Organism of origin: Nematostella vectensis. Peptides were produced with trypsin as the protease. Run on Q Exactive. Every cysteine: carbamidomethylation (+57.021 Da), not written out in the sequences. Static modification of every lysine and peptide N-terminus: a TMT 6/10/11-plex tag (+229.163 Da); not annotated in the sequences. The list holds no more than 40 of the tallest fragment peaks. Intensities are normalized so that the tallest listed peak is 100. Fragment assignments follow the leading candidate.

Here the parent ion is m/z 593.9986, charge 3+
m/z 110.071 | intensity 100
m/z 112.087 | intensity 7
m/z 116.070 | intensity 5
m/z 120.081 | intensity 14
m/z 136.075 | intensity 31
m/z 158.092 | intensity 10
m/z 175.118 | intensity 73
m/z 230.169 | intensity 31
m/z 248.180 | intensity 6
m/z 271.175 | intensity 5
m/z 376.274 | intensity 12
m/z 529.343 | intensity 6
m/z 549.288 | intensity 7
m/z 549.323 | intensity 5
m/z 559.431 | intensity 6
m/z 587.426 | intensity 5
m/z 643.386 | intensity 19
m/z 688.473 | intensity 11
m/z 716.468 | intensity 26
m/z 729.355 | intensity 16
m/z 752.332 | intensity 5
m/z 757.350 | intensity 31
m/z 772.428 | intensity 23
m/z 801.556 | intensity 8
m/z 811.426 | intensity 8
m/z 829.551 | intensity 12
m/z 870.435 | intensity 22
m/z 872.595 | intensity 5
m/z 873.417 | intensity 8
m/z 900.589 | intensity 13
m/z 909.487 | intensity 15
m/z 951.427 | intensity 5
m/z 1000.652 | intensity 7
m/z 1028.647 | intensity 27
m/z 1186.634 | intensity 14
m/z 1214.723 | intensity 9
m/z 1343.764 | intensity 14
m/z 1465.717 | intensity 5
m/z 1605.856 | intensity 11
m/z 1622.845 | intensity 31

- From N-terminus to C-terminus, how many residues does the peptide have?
  10 residues in total.

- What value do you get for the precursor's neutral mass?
  In daltons, 1778.974, from (m/z − 1.00728) × 3.

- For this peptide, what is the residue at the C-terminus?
  R (arginine).

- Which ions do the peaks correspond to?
  175.118: y1
230.169: whole tag
1028.647: b5
716.468: b2
1343.764: b7
120.081: immonium F
900.589: b4
829.551: b3
1605.856: b9
688.473: a2
158.092: y1-NH3
1214.723: b6
801.556: a3
112.087: immonium R-NH3
1000.652: a5
559.431: a1
951.427: y7
752.332: y5
587.426: b1
872.595: a4

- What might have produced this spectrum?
  KELAQWEFDR
Probability: 99%
Competing matches: none

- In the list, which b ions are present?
  b1, b2, b3, b4, b5, b6, b7 and b9.

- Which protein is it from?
  EF-hand domain-containing protein (NEMVEDRAFT_v1g245074, A7SG90), residues 158 to 167.